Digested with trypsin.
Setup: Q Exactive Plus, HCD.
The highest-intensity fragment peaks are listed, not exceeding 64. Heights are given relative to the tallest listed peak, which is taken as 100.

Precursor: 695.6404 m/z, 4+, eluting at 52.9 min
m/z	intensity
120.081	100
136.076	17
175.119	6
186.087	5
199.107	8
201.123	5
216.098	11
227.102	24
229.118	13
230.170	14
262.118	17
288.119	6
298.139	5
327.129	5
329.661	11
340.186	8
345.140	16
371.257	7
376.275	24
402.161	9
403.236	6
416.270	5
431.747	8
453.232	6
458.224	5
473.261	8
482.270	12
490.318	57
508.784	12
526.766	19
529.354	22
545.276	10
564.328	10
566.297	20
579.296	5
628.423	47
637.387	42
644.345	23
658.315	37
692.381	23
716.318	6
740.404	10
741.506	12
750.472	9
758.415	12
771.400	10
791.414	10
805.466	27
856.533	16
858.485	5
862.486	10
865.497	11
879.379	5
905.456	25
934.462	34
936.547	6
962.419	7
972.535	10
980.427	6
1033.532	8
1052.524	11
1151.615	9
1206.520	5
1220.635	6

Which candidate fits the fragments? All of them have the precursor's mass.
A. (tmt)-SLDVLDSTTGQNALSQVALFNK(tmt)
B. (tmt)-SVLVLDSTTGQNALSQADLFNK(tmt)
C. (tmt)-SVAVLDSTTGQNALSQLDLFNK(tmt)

B, i.e. (tmt)-SVLVLDSTTGQNALSQADLFNK(tmt). Counting the matched b and y ions gives 4 for A, 11 for B and 6 for C.

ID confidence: 0.99
Assigned peaks: 120.081 (immonium F), 230.170 (cleaved tag), 376.275 (y1), 402.161 (int SQAD), 416.270 (b2), 490.318 (y2), 529.354 (b3), 628.423 (b4), 637.387 (y3), 741.506 (b5), 750.472 (y4), 856.533 (b6), 865.497 (y5), 1151.615 (y8)
Looks chimeric with: (tmt)-EANVFNFVYLPQEER, 3+, precursor 695.36. Ions: 175.119 (y1), 658.315 (y5), 771.400 (y6), 934.462 (y7), 1033.532 (y8)